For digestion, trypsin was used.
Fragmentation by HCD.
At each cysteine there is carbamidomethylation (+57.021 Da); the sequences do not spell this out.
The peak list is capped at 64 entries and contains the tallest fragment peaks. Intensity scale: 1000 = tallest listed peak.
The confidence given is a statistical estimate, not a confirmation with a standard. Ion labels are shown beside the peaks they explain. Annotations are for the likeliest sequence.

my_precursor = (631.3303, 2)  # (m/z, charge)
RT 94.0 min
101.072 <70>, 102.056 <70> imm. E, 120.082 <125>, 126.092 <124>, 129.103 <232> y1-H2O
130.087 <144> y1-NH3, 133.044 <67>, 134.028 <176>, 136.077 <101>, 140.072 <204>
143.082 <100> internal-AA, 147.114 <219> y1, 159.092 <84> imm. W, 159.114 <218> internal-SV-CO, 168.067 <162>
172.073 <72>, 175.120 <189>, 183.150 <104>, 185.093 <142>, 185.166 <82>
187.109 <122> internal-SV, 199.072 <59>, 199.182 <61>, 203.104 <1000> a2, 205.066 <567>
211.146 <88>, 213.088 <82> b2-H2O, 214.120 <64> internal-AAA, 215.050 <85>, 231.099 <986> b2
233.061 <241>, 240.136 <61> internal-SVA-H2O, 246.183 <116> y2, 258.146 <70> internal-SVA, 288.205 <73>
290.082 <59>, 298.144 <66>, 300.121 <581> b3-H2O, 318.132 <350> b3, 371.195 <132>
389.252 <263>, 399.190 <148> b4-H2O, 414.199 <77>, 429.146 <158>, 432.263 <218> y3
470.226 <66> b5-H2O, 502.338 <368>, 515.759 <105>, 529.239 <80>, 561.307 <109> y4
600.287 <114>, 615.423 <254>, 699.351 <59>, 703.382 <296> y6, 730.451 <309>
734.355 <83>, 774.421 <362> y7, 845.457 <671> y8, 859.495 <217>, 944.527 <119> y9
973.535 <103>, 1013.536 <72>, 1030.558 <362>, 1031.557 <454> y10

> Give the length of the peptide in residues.
12 residues.

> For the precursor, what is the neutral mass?
With 1.00728 as the proton mass, (m/z − 1.00728) × 2 = 1260.646 Da.

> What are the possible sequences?
#1 TESVAAAAQ(deam)WVK - confident, 99%

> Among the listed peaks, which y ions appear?
y1, y2, y3, y4, y6, y7, y8, y9 and y10.